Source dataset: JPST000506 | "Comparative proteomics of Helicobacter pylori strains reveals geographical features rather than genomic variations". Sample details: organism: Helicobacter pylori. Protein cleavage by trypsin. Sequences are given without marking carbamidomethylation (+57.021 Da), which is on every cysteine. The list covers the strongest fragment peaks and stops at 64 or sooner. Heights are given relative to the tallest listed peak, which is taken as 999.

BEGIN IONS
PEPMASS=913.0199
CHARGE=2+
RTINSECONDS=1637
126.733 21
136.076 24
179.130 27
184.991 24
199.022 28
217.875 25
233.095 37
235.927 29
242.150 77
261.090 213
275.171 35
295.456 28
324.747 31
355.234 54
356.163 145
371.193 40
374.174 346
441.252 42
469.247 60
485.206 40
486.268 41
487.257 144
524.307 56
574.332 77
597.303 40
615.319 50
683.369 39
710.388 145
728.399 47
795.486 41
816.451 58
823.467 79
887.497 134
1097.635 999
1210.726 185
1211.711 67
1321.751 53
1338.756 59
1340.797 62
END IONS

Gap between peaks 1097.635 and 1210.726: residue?
The step is 113.091; leucine or isoleucine (L/I) has residue mass 113.084 and matches it.

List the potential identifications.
{"EMLLQIPIALEWLQK": "99%"}

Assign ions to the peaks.
- 275.171: y2
- 574.332: y4
- 816.451: y6
- 887.497: y7
- 1097.635: y9
- 1210.726: y10
- 261.090: b2
- 374.174: b3
- 487.257: b4
- 615.319: b5
- 728.399: b6
- 1321.751: y11-NH3
- 356.163: b3-H2O
- 469.247: b4-H2O
- 597.303: b5-H2O
- 710.388: b6-H2O
- 233.095: a2
- 242.150: int LQ
- 355.234: int LLQ
- 524.307: int PIALE